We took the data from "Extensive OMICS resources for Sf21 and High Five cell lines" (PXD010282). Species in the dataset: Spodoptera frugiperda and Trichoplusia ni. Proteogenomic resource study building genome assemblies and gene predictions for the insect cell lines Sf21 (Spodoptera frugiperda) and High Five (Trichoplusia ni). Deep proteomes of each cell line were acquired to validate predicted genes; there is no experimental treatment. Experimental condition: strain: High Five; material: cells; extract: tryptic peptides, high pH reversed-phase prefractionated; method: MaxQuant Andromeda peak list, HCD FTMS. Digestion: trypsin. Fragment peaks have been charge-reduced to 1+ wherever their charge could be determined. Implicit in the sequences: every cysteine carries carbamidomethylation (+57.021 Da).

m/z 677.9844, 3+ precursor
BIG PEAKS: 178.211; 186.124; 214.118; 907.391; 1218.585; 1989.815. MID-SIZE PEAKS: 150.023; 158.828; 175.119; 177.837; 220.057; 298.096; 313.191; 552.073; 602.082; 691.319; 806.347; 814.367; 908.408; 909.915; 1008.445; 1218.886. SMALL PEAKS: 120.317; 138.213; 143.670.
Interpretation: NVVFGHCPLTTDQCIDR [99%]
Modifications: only the fixed ones
Chemical formula: C85H134N26O28S2
Theoretical neutral mass: 2030.9302 Da
Backbone bonds with an ion: 8 of 16
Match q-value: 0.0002
Ions assigned: 175.119 = y1, 186.124 = a2, 214.118 = b2, 298.096 = internal-HC, 313.191 = b3, 691.319 = y5, 806.347 = y6, 814.367 = b7, 907.391 = y7, 909.915 = y15^2+, 1008.445 = y8, 1218.585 = y10